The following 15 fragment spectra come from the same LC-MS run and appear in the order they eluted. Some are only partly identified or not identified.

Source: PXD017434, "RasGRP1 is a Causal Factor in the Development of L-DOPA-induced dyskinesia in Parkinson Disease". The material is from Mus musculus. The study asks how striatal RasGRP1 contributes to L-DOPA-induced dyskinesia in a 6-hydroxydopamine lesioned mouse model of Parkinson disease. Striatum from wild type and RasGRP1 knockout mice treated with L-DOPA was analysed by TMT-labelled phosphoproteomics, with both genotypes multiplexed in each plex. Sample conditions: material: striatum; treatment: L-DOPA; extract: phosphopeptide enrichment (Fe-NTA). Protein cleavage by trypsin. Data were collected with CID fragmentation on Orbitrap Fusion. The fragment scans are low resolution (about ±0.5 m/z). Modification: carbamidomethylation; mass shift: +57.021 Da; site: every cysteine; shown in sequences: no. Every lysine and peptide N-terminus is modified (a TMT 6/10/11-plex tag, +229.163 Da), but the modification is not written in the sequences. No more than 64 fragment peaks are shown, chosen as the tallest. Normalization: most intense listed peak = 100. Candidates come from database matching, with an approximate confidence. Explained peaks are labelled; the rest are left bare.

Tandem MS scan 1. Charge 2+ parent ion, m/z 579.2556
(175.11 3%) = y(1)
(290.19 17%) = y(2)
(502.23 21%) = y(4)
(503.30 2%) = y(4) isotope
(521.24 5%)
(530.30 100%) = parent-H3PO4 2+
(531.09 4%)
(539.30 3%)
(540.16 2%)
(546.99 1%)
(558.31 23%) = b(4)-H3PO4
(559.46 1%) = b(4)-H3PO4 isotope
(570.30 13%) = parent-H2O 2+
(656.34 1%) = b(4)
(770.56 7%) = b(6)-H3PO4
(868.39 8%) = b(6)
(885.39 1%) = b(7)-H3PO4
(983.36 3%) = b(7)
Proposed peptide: TTGS[Phospho]PDDR
Probability correct: 75%
Close rivals: T[Phospho]TGSPDDR (10%); TT[Phospho]GSPDDR (5%)
From protein: Cerebral cavernous malformations protein 2 homolog (Ccm2, Q8K2Y9); Species: Mus musculus; Neutral mass: 1156.497 Da

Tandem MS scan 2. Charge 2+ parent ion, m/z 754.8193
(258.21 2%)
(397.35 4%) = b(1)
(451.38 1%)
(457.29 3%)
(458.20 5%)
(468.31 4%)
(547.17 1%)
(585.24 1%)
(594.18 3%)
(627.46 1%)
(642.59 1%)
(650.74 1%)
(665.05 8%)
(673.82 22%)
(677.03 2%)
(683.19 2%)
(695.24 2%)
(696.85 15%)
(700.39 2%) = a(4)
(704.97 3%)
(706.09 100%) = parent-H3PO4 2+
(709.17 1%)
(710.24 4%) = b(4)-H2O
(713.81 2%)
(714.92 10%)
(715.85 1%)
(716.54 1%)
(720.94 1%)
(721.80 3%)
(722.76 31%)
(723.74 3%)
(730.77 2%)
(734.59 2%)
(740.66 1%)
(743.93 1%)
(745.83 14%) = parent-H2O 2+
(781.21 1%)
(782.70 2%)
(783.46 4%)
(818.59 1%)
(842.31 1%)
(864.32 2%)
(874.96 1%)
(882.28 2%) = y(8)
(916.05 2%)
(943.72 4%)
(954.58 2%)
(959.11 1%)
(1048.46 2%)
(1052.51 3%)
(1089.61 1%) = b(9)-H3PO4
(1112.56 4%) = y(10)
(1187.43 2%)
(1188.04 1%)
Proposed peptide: S[Phospho]TETGMAAEM[Oxidation]R
Probability correct: 90%
Modified residues: phosphorylation on S1 and oxidation on M10; Calculated mass: 1507.6251 Da; Cleavages seen: 2 of 10; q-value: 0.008; From protein: Regulating synaptic membrane exocytosis protein 1 (Rims1, Q99NE5); Species: Mus musculus; Neutral mass: 1507.624 Da

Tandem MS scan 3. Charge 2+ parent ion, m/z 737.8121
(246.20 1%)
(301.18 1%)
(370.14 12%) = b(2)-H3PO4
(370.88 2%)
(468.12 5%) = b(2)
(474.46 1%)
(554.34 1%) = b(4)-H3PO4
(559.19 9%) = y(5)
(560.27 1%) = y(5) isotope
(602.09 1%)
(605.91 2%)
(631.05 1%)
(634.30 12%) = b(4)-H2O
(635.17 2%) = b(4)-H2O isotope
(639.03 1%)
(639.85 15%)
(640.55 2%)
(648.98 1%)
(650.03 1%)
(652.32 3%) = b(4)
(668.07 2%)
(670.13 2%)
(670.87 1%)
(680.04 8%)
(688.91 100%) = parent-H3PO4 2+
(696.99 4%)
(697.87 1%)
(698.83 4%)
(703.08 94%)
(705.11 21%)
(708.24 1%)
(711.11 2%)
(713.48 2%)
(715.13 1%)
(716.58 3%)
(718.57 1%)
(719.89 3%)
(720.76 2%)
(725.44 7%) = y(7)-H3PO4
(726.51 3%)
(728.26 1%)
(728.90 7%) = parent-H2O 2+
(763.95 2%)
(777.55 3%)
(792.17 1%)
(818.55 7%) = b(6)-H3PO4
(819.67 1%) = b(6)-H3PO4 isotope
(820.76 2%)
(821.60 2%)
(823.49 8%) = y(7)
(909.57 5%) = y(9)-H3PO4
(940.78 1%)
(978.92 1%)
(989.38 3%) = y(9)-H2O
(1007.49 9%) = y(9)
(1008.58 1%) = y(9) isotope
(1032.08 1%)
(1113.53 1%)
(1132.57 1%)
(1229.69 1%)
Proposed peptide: AS[Phospho]PSPS[Phospho]PSEAR
Probability correct: 98%
Modified residues: phosphorylation on S2 and phosphorylation on S6; Calculated mass: 1473.6105 Da; Cleavages seen: 3 of 10; From protein: Proline-rich transmembrane protein 2 (Prrt2, E9PUL5); Species: Mus musculus; Neutral mass: 1473.610 Da

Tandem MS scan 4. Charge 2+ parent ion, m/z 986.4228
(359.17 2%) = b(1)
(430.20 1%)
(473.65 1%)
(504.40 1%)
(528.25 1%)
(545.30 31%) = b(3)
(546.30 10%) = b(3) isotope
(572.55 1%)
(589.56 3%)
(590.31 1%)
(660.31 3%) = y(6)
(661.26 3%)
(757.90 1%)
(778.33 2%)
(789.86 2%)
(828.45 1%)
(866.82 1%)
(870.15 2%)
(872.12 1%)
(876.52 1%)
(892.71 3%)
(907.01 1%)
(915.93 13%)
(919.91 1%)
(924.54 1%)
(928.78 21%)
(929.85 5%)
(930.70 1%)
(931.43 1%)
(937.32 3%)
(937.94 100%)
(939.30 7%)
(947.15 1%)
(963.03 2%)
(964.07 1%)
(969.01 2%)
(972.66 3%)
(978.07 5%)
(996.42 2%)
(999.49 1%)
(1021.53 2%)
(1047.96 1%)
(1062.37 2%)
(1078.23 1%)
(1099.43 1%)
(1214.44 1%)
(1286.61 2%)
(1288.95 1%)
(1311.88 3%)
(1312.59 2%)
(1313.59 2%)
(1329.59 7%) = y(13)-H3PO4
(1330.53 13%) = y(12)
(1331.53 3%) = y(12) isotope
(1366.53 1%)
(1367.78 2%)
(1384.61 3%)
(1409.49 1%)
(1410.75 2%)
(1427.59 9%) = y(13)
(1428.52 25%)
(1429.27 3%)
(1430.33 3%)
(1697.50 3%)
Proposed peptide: EADPGETS[Phospho]SEAPSETR
Probability correct: 60%
Close rivals: EADPGET[Phospho]SSEAPSETR (25%); EADPGETSS[Phospho]EAPSETR (15%)
Neutral mass: 1970.831 Da

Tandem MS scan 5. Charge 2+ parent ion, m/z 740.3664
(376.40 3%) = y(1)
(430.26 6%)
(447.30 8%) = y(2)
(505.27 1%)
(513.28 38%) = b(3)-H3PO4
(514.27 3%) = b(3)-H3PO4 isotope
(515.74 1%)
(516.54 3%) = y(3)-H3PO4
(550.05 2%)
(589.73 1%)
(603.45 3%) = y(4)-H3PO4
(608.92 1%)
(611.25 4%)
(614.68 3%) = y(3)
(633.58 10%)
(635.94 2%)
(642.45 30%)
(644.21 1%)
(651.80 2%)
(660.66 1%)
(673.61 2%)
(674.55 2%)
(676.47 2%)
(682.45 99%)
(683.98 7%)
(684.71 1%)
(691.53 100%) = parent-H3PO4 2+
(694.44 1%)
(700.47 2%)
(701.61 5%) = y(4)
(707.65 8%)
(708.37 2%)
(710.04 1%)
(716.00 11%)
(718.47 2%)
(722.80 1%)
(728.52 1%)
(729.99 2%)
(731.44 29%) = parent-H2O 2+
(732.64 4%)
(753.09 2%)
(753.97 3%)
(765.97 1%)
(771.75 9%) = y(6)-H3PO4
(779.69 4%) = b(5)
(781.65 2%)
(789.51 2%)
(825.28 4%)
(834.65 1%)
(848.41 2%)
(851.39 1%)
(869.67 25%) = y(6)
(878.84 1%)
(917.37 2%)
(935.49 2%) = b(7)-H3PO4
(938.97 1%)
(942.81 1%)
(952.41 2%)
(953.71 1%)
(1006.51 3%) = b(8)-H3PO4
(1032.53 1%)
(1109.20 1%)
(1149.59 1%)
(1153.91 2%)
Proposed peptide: TVT[Phospho]PASS[Phospho]AK
Probability correct: 65%
Close rivals: TVT[Phospho]PAS[Phospho]SAK (30%)
From protein: Dihydropyrimidinase-related protein 2 (Dpysl2, O08553); Species: Mus musculus; Neutral mass: 1478.718 Da

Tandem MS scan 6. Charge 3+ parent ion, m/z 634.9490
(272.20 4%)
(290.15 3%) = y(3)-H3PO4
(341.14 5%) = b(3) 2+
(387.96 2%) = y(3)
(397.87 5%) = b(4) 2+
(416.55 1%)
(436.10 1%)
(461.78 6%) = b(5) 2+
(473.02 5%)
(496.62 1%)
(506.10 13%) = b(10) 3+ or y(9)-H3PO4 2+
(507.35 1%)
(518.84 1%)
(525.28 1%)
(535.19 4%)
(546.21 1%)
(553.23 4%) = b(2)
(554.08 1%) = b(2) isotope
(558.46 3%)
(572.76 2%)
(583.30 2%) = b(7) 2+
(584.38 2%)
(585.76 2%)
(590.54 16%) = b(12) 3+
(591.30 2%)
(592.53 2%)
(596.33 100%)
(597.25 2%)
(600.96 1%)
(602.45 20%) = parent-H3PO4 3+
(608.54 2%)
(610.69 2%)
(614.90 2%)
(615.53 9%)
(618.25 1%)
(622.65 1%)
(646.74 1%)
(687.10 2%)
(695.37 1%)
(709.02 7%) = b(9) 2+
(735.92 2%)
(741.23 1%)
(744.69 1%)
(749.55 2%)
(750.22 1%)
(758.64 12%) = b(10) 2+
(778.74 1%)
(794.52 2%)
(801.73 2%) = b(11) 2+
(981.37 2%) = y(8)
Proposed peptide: WHQLQNENHVSS[Phospho]D
Probability correct: 75%
Close rivals: WHQLQNENHVS[Phospho]SD (20%)
From protein: Rabphilin-3A (Rph3a, P47708); Species: Mus musculus; Neutral mass: 1901.825 Da

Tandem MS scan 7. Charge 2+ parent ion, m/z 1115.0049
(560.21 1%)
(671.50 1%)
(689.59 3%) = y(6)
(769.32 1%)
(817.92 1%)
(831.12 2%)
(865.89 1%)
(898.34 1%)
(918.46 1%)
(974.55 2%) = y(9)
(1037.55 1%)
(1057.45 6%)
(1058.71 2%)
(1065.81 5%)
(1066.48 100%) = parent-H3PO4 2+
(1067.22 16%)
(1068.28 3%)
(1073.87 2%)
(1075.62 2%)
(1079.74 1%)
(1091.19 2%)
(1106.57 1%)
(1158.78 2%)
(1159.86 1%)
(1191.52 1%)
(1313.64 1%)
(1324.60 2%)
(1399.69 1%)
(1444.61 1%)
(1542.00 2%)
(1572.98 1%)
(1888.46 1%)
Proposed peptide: GSYLT[Phospho]HEASGLDEQGEAR
Probability correct: 20%
Close rivals: GS[Phospho]YLTHEASGLDEQGEAR (15%); GSYLTHEAS[Phospho]GLDEQGEAR (10%); GSY[Phospho]LTHEASGLDEQGEAR (10%)
Neutral mass: 2227.995 Da

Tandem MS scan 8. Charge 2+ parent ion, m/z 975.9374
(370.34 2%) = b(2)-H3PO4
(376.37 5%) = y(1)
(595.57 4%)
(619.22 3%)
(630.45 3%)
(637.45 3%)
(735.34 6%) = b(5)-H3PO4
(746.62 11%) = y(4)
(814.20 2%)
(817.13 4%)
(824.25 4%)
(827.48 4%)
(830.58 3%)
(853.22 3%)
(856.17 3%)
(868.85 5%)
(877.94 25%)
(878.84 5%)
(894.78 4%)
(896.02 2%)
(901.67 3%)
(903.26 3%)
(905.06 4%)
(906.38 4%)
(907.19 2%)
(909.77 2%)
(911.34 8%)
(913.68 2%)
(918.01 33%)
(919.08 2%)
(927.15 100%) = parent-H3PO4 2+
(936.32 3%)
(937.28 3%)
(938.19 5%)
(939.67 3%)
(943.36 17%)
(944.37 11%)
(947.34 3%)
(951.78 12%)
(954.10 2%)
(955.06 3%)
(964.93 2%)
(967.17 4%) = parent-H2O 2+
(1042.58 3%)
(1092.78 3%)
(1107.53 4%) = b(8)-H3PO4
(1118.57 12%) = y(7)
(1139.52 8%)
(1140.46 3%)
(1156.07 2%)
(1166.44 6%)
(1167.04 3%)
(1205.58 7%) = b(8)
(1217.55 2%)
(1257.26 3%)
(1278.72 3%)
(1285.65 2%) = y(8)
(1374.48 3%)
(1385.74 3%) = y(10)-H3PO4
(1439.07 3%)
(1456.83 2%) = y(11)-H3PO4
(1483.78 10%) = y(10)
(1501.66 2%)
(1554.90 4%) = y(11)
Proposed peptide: S[Phospho]APTS[Phospho]PCDQELK
Probability correct: 95%
Modified residues: phosphorylation on S1 and phosphorylation on S5; Calculated mass: 1949.8613 Da; Cleavages seen: 6 of 11; From protein: Protein kinase C epsilon type (Prkce, P16054); Species: Mus musculus; Neutral mass: 1949.860 Da

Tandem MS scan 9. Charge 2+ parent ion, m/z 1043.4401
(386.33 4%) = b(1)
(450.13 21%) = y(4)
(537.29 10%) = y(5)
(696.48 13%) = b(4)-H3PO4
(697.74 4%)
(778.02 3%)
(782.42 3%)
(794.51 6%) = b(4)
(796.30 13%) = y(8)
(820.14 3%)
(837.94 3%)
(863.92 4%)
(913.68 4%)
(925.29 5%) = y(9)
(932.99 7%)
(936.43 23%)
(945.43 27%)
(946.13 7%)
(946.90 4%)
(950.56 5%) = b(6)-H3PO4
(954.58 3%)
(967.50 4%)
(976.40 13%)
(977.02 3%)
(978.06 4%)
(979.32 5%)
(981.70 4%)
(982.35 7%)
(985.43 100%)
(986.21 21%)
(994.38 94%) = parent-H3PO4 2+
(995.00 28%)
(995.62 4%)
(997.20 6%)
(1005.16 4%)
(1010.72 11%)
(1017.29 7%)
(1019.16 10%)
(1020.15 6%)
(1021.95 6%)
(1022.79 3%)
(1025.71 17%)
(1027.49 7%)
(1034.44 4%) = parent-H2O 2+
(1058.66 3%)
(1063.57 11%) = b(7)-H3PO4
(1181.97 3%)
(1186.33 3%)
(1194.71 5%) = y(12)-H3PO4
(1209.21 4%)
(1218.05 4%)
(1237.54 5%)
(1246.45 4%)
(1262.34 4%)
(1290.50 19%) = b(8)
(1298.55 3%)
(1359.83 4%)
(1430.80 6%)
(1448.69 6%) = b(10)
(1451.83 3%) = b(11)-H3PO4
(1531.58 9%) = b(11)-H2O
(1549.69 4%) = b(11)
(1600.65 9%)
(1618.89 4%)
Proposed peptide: RLS[Phospho]QSS[Phospho]LESATSPSCS
Probability correct: 50%
Close rivals: RLS[Phospho]QS[Phospho]SLESATSPSCS (40%); RLSQS[Phospho]S[Phospho]LESATSPSCS (5%)
From protein: Regulating synaptic membrane exocytosis protein 3 (Rims3, Q80U57); Species: Mus musculus; Neutral mass: 2084.866 Da

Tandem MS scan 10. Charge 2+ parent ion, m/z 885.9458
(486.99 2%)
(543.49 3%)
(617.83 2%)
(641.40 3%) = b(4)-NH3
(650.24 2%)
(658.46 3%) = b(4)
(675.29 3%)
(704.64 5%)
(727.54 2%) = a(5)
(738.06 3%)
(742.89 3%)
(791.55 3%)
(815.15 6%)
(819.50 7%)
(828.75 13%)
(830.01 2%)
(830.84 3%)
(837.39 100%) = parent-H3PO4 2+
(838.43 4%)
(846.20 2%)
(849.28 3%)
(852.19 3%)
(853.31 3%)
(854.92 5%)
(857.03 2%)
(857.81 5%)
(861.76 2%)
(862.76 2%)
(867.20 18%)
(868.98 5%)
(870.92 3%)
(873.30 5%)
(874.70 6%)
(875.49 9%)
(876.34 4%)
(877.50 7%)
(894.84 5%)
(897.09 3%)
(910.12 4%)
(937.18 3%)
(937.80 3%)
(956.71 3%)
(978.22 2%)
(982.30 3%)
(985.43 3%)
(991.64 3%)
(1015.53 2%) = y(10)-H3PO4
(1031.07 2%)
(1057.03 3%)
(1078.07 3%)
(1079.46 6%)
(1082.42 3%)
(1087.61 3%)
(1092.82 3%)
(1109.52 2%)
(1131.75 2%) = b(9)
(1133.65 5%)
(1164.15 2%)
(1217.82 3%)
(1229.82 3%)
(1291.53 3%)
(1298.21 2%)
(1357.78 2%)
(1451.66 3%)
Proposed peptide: SRQGPAASFAS[Phospho]QVR
Probability correct: 85%
Close rivals: SRQGPAAS[Phospho]FASQVR (5%)
Modified residues: phosphorylation on S11; Calculated mass: 1769.8777 Da; Cleavages seen: 2 of 13; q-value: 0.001; From protein: Cullin-9 (Cul9, Q80TT8); Species: Mus musculus; Neutral mass: 1769.877 Da

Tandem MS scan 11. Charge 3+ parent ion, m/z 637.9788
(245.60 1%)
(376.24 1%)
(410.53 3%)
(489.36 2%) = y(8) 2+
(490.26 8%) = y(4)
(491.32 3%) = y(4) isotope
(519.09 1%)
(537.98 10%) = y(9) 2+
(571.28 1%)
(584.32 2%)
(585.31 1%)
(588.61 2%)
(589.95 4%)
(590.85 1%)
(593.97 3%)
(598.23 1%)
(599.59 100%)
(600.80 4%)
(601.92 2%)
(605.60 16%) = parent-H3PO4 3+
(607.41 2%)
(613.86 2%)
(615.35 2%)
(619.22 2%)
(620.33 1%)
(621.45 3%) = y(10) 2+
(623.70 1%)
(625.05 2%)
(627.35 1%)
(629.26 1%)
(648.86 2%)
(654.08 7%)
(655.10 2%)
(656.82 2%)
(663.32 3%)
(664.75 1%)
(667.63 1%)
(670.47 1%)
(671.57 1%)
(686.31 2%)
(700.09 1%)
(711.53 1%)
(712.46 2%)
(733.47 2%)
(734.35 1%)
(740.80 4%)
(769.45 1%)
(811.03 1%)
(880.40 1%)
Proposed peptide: LQISS[Phospho]PPFDQPMSR
Probability correct: 95%
Modified residues: phosphorylation on S5; Calculated mass: 1910.9164 Da; Cleavages seen: 4 of 13; From protein: Cyclin-dependent kinase 17 (Cdk17, Q8K0D0); Species: Mus musculus; Neutral mass: 1910.915 Da

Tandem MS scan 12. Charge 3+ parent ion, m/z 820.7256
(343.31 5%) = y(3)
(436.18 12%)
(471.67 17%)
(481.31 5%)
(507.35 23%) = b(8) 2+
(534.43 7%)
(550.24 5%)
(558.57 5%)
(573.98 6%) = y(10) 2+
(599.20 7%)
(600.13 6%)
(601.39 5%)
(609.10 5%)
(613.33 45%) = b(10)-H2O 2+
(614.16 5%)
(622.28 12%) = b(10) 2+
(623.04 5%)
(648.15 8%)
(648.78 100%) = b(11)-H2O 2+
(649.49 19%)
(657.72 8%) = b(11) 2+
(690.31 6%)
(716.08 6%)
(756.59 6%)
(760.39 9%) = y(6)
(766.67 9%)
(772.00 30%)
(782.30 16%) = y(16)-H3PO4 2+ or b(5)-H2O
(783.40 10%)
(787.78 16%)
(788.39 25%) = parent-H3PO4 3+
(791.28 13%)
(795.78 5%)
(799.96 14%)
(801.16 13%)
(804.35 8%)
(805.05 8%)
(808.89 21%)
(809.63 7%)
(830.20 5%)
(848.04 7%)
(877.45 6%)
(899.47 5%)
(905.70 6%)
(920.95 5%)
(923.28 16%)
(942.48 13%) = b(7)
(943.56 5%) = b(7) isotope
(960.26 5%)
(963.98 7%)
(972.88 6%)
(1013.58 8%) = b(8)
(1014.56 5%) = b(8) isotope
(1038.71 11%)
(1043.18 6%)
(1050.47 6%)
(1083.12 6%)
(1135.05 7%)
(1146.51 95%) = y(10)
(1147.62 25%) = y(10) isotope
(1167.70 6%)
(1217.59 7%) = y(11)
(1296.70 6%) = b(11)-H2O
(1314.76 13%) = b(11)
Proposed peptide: WEIAAAAAETAPTSTYSS[Phospho]PAR
Probability correct: 50%
Close rivals: WEIAAAAAETAPTSTY[Phospho]SSPAR (20%); WEIAAAAAETAPTSTYS[Phospho]SPAR (10%); WEIAAAAAETAPTS[Phospho]TYSSPAR (5%)
From protein: Heat shock protein 12A (Hspa12a, A0A494B917); Species: Mus musculus; Neutral mass: 2459.155 Da

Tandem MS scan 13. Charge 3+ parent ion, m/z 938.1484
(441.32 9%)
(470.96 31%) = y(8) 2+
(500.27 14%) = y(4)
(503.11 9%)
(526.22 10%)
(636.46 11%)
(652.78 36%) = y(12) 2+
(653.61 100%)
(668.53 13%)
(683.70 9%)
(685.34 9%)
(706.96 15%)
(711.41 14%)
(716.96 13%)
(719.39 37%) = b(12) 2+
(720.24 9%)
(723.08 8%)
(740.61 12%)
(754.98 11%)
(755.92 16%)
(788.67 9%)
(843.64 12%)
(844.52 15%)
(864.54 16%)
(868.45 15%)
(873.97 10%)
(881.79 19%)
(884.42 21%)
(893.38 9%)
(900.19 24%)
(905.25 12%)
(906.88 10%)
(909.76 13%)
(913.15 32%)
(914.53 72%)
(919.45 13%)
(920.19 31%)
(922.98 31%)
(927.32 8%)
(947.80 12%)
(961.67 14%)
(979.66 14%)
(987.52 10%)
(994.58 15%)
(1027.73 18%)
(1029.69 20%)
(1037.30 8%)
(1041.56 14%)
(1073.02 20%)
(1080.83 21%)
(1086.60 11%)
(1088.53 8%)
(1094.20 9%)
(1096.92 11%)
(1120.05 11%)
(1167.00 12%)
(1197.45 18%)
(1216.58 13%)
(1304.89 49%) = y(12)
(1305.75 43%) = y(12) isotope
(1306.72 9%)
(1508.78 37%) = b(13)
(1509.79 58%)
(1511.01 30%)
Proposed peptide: SVATGPM[Oxidation]T[Phospho]PQAAAPPAVPPVFPEVR
Probability correct: 35%
Close rivals: S[Phospho]VATGPM[Oxidation]TPQAAAPPAVPPVFPEVR (30%); SVAT[Phospho]GPM[Oxidation]TPQAAAPPAVPPVFPEVR (25%)
From protein: G protein-regulated inducer of neurite outgrowth 1 (Gprin1, Q3UNH4); Species: Mus musculus; Neutral mass: 2811.423 Da

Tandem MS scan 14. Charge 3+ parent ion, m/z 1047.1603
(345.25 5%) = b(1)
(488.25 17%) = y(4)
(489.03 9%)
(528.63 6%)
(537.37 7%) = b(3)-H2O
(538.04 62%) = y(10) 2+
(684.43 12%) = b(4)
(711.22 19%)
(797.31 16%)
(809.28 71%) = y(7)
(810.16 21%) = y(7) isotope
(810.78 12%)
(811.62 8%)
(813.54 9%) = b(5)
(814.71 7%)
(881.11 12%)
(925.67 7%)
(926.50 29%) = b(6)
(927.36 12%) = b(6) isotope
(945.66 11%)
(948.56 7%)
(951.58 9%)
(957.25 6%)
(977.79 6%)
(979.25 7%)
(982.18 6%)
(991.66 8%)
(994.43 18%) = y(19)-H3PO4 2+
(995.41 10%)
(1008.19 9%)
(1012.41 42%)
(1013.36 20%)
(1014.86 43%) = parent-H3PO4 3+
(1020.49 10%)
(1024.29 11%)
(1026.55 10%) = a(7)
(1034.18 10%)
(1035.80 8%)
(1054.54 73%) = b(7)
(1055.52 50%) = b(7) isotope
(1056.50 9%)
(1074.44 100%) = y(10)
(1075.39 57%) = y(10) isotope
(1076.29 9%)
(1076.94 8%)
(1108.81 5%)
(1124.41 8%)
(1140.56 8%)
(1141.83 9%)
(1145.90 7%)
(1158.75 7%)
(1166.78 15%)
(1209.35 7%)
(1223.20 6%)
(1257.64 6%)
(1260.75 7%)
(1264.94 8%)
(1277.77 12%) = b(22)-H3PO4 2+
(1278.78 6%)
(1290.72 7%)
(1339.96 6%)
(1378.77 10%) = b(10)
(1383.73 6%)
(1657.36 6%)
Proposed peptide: DPLEEIQPLNDLDESQPPAPGS[Phospho]PESR
Probability correct: 90%
Modified residues: phosphorylation on S22; Calculated mass: 3138.4597 Da; Cleavages seen: 9 of 25; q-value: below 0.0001; From protein: Microtubule-associated serine/threonine-protein kinase 3 (Mast3, Q3U214); Species: Mus musculus; Neutral mass: 3138.459 Da

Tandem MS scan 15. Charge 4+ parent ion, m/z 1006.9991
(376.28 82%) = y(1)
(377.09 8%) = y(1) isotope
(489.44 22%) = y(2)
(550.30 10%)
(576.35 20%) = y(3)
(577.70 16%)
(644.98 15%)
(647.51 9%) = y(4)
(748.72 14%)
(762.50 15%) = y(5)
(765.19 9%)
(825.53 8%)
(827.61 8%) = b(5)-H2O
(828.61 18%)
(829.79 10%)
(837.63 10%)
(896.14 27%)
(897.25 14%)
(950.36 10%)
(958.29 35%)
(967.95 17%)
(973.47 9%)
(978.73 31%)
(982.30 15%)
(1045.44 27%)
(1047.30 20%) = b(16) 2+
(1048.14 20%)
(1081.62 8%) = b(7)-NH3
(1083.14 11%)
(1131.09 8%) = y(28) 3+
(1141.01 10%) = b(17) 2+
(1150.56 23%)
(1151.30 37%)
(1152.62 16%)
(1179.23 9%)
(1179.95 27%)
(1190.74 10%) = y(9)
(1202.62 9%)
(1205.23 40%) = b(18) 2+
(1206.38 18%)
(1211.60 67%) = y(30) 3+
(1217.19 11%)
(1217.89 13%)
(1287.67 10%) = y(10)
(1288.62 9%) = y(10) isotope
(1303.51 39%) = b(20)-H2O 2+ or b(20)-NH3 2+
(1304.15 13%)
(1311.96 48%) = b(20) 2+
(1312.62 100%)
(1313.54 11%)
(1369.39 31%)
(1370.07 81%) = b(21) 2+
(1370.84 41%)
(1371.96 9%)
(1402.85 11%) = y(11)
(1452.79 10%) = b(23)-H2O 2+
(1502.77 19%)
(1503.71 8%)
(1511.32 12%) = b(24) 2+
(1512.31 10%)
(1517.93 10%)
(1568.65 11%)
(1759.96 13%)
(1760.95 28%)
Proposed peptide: YLELPPRPS[Phospho]PESSESDWETLDPSVLEDASLK
Probability correct: 40%
Close rivals: YLELPPRPSPESS[Phospho]ESDWETLDPSVLEDASLK (25%); YLELPPRPSPES[Phospho]SESDWETLDPSVLEDASLK (20%); YLELPPRPSPESSES[Phospho]DWETLDPSVLEDASLK (10%)
From protein: Late secretory pathway protein AVL9 homolog (Avl9, Q80U56); Species: Mus musculus; Neutral mass: 4023.967 Da